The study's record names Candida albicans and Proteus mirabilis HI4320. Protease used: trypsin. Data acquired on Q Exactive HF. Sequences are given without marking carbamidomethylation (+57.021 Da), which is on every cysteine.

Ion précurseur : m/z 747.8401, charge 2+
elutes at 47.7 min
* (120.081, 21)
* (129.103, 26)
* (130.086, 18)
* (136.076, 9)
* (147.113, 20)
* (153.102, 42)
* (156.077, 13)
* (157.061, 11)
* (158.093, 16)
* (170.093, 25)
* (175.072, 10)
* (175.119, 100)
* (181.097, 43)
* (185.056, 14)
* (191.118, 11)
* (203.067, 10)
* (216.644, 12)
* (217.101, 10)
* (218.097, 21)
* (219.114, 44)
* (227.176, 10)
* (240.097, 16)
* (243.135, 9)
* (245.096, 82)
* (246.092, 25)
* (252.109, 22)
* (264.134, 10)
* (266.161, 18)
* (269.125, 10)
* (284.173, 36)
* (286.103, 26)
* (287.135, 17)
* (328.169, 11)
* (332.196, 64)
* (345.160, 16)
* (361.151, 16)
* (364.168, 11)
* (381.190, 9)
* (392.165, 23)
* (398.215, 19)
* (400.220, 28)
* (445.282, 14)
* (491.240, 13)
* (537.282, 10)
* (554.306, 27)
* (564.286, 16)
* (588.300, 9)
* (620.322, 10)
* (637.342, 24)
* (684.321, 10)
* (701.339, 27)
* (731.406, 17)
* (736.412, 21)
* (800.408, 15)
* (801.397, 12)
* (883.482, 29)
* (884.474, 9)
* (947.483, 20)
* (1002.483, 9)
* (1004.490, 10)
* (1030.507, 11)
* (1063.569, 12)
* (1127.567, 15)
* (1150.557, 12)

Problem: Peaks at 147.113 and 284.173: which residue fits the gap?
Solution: They sit 137.060 apart, and that matches histidine (H) (residue mass 137.059).

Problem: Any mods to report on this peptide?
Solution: Yes, specifically oxidation on M5 and oxidation on M8.

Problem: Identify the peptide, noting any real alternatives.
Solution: DSTPM(ox)FVM(ox)GVNHK 0.99

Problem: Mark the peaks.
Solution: 147.113 = y1 | 284.173 = y2 | 398.215 = y3 | 554.306 = y5 | 701.339 = y6 | 800.408 = y7 | 947.483 = y8 | 203.067 = b2 | 129.103 = y1-H2O | 130.086 = y1-NH3 | 266.161 = y2-H2O | 381.190 = y3-NH3 | 537.282 = y5-NH3 | 637.342 = y6-CH4SO | 684.321 = y6-NH3 | 736.412 = y7-CH4SO | 883.482 = y8-CH4SO | 1127.567 = y10-CH4SO | 185.056 = b2-H2O | 286.103 = b3-H2O | 175.072 = a2 | 392.165 = PM(ox)F internal | 120.081 = immonium F

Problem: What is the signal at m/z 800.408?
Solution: The ion y7 accounts for m/z 800.408: the last 7 residues (VMGVNHK), charge 1+.